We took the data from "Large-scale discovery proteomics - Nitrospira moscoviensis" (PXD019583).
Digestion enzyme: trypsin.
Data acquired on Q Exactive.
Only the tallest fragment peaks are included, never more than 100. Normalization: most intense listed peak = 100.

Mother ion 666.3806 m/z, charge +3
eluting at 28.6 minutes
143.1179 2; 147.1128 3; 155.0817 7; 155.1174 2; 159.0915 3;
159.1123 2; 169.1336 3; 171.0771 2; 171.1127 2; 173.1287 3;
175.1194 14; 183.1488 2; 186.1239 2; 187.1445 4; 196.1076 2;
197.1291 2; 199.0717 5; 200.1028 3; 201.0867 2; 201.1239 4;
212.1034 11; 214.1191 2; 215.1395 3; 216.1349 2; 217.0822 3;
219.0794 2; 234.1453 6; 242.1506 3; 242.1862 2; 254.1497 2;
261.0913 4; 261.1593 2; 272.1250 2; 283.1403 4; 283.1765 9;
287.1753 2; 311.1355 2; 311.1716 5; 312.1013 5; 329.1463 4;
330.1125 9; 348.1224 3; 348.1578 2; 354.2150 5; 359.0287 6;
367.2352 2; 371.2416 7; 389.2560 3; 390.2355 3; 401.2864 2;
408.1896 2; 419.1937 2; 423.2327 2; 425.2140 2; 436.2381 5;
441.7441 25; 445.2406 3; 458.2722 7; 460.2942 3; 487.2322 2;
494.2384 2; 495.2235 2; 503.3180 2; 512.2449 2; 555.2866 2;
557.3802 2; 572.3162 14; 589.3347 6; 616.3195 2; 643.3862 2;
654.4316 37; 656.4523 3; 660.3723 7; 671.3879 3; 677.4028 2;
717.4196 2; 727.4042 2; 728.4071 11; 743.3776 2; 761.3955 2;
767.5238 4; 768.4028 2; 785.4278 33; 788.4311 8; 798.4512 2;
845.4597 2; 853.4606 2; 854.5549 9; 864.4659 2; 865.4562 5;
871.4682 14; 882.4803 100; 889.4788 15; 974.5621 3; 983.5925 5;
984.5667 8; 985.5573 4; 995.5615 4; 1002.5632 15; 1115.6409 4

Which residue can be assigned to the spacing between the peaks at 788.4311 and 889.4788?
A residue mass of 101.0477, that of threonine (T), matches the observed gap of 101.0477.

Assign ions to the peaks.
175.1194	y1
371.2416	y3
186.1239	y3(2+)
458.2722	y4
572.3162	y5
671.3879	y6
728.4071	y7
785.4278	y8
882.4803	y9
441.7441	y9(2+)
995.5615	y10
242.1862	b2
389.2560	b3
460.2942	b4
589.3347	b5
660.3723	b6
788.4311	b7
889.4788	b8
445.2406	b8(2+)
1002.5632	b9
1115.6409	b10
354.2150	y3-NH3
555.2866	y5-NH3
768.4028	y8-NH3
864.4659	y9-H2O
865.4562	y9-NH3
871.4682	b8-H2O
436.2381	b8-H2O(2+)
853.4606	b17-H2O(2+)
974.5621	a9
155.0817	internal PG
169.1336	internal PV-CO
187.1445	internal TL-CO
197.1291	internal PV
200.1028	internal AQ
201.0867	internal AE
212.1034	internal PGG
214.1191	internal VN
215.1395	internal TL
261.1593	internal LF
272.1250	internal AEA
311.1355	internal EAQ-H2O
311.1716	internal PGGV
329.1463	internal EAQ
348.1578	internal FAE
419.1937	internal FAEA
425.2140	internal PGGVN
512.2449	internal PGGVNS

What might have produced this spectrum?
{"KLFAEAQTLIPGGVNSPVR": "99%"}